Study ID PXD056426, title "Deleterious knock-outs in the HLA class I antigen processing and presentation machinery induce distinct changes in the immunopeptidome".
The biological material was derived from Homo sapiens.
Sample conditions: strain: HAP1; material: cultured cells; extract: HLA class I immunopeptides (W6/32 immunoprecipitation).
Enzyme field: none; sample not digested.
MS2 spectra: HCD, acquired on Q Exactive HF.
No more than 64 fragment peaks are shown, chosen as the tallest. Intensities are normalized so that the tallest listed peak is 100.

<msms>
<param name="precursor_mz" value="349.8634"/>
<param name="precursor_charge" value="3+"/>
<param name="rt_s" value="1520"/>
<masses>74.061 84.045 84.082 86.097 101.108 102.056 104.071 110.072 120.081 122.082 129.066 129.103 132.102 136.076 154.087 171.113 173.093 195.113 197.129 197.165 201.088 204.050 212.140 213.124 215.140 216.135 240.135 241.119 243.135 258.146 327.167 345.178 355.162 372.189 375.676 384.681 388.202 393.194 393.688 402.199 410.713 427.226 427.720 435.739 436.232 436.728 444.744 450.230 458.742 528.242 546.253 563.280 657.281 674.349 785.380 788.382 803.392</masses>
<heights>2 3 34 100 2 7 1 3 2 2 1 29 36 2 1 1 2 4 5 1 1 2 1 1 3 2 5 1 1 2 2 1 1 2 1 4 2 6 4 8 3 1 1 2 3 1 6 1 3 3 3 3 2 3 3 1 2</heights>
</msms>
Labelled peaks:
132.102: y1 +L
258.146: b2 +KE
372.189: b3 +N
546.253: b5 +SS
674.349: b6 +K
803.392: b7 +E
402.199: b7++
458.742: b8++ +I
240.135: b2-H2O
241.119: b2-NH3
355.162: b3-NH3
528.242: b5-H2O
785.380: b7-H2O
393.194: b7-H2O++
393.688: b7-NH3++
450.230: b8-NH3++
101.108: a1
215.140: internal EI-CO
216.135: internal SK
243.135: internal EI
327.167: internal SKE-H2O
345.178: internal SKE
84.045: immonium E-H2O
84.082: immonium K-NH3
86.097: immonium L/I
102.056: immonium E
Peptide call: KENSSKEIL
ID confidence: secure
Mods: none | Molecular formula: C44H78N12O17 | Calculated mass: 1046.5608 Da | Intensity explained: 72% | Backbone bonds with an ion: 6 of 8 | Source protein: Kinesin-like protein KIF15 (KIF15, Q9NS87) | Species: Homo sapiens